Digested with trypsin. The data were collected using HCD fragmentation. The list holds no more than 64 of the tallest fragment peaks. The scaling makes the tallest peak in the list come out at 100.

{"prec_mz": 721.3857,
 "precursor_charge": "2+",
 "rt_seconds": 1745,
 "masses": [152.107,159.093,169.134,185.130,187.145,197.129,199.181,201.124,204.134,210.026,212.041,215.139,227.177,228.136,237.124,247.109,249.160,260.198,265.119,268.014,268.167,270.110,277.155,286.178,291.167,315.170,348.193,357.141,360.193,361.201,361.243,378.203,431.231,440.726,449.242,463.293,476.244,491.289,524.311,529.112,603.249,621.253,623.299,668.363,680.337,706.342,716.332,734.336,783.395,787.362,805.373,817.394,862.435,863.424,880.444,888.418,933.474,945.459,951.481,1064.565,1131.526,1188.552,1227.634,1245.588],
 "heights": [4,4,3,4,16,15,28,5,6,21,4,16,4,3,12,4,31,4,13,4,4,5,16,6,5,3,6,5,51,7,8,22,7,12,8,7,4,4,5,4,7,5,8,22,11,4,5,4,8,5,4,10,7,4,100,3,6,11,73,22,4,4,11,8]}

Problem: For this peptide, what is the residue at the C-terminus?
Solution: K (lysine).

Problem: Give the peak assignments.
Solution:
mz,ion
260.198,y2 +LK
361.243,y3 +T
524.311,y4 +Y
668.363,y6 +GS
783.395,y7 +D
880.444,y8 +P
440.726,y8(2+)
951.481,y9 +A
476.244,y9(2+)
1064.565,y10 +I
1227.634,y11 +Y
215.139,b2 +LT
378.203,b3 +Y
491.289,b4 +I
862.435,y8-H2O
863.424,y8-NH3
933.474,y9-H2O
197.129,b2-H2O
360.193,b3-H2O
187.145,a2
463.293,a4
185.130,internal IA
237.124,internal TY-CO
247.109,internal TY-H2O
249.160,internal YI-CO
265.119,internal TY
270.110,internal PDG
277.155,internal YI
348.193,internal YIA
357.141,internal PDGS
449.242,internal TYIA
621.253,internal PDGSYT

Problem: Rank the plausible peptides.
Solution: LTYIAPDGSYTLK (confidence 99%)

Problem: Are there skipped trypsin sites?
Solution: None present.

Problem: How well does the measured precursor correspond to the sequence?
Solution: Expected m/z 721.3823; deviation +4.7 ppm.

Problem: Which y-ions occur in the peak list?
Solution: y2, y3, y4, y6, y7, y8, y9, y10 and y11.